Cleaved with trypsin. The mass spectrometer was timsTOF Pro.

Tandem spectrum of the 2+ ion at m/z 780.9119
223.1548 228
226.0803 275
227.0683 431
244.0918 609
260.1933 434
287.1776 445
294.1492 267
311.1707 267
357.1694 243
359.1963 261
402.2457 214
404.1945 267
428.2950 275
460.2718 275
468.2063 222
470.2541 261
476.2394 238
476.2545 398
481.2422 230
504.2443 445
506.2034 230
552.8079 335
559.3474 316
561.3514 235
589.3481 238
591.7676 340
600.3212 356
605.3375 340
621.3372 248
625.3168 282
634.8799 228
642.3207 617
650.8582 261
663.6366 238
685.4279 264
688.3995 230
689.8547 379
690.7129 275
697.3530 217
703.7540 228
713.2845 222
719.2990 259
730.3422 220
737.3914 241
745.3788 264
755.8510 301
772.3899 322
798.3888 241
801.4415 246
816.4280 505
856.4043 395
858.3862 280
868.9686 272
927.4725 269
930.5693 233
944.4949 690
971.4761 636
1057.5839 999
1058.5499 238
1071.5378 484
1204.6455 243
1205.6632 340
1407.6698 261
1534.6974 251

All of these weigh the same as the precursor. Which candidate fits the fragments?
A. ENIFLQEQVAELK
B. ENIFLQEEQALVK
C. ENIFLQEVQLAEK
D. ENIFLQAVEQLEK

Candidate A: ENIFLQEQVAELK. The counts of b and y ions that match are 9 for A, 6 for B, 7 for C and 7 for D.

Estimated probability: 99%
Peak labels:
260.1933 y2
460.2718 y4
559.3474 y5
816.4280 y7
944.4949 y8
1057.5839 y9
1204.6455 y10
244.0918 b2
357.1694 b3
504.2443 b4
745.3788 b6
927.4725 y8-NH3
650.8582 y11-NH3(2+)
226.0803 b2-H2O
227.0683 b2-NH3
856.4043 b7-H2O
772.3899 precursor-NH3(2+)